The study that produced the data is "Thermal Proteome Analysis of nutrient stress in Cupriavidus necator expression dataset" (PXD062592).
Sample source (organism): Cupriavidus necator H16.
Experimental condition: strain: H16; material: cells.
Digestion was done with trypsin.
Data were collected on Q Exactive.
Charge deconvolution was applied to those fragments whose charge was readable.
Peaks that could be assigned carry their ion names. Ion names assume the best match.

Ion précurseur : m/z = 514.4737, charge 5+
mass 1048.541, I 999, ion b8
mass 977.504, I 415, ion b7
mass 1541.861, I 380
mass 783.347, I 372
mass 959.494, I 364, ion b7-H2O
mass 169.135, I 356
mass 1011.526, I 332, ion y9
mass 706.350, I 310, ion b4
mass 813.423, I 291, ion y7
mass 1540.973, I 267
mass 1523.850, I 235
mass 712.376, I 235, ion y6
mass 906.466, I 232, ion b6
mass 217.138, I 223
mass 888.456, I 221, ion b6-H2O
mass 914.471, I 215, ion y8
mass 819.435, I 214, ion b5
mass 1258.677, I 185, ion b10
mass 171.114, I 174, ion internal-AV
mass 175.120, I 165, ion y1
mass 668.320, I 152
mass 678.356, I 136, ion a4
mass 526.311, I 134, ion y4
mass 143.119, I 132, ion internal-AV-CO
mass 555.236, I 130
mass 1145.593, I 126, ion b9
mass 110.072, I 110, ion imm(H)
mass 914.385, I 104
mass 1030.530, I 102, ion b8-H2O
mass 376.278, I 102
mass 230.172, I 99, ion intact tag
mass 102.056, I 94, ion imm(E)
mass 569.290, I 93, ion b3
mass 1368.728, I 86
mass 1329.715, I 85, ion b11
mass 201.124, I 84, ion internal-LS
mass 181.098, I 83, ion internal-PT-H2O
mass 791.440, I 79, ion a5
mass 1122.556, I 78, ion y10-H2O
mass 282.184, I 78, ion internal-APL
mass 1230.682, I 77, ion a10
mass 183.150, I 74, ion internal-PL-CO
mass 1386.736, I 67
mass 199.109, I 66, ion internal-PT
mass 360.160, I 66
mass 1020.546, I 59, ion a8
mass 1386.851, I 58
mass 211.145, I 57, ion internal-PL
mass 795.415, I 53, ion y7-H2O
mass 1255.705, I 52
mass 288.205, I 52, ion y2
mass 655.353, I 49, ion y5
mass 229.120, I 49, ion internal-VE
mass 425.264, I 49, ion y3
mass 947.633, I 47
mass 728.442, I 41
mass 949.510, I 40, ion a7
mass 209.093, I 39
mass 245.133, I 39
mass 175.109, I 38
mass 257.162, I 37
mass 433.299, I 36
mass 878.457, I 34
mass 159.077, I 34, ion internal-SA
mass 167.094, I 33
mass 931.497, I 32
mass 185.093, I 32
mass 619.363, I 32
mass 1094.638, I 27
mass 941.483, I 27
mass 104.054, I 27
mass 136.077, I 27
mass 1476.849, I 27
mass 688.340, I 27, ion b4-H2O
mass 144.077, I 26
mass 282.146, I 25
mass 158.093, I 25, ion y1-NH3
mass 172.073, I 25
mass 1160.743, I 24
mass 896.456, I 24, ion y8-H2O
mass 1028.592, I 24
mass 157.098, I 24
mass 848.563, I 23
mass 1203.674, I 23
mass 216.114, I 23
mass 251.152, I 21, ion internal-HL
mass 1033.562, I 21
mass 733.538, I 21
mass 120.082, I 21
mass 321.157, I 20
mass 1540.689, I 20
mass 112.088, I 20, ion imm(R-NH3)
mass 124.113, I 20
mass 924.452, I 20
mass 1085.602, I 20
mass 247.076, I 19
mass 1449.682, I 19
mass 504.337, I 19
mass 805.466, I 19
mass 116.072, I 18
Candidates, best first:
* (tmt)-SHDHLSAAPLAVEPTTGETHLR [high]
Mods: a TMT 6/10/11-plex tag on the N-terminus
Bonds covered: 18 of 21
Measured neutral mass: 2567.332 Da